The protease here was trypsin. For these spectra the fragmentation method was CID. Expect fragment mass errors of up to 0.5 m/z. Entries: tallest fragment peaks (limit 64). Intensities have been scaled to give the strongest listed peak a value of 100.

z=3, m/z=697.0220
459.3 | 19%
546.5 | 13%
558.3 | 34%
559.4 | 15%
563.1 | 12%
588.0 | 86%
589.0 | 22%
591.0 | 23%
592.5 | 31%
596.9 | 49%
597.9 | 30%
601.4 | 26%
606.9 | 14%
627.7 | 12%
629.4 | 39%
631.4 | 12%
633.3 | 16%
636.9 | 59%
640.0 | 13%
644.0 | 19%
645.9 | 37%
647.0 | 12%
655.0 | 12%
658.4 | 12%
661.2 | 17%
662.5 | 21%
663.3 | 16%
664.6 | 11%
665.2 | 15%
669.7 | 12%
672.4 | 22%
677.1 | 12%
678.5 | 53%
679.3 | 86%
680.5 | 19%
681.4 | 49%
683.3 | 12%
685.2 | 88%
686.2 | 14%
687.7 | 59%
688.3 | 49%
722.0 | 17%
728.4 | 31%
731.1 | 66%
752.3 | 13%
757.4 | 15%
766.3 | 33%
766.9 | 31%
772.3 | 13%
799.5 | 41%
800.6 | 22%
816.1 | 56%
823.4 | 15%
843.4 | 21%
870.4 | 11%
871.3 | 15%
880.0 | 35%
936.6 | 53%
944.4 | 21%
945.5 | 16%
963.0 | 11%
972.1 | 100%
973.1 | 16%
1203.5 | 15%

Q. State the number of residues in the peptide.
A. Peptide length = 21 residues.

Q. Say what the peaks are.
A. y4 or b5 459.3, y5 558.3, y5 13C 559.4, b12-H2O²⁺ 601.4, y6 629.4, b13²⁺ 645.9, y13²⁺ 658.4, b14-H2O²⁺ 672.4, b14²⁺ 681.4, b15-H2O²⁺ 722.0, y7 728.4, b15²⁺ 731.1, b8-NH3 or b16-H2O²⁺ 757.4, b16²⁺ 766.3, y8 799.5, y8 13C 800.6, y16²⁺ or b17²⁺ 816.1, y9 870.4, b18²⁺ 880.0, b19²⁺ 936.6, b20²⁺ 972.1

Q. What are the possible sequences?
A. {"RGSSAAEDEQSTAAVAVQLAK": "very strong, 99%"}

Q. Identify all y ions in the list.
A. y5, y6, y7, y8, y9 and y13.

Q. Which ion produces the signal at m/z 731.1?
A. It is b15²⁺ at m/z 731.1: the first 15 residues (RGSSAAEDEQSTAAV), charge 2+.

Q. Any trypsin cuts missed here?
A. The chain stayed uncut after R1, which makes 1.

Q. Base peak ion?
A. The signal at m/z 972.1 corresponds to b20²⁺, namely the first 20 residues (RGSSAAEDEQSTAAVAVQLA), charge 2+.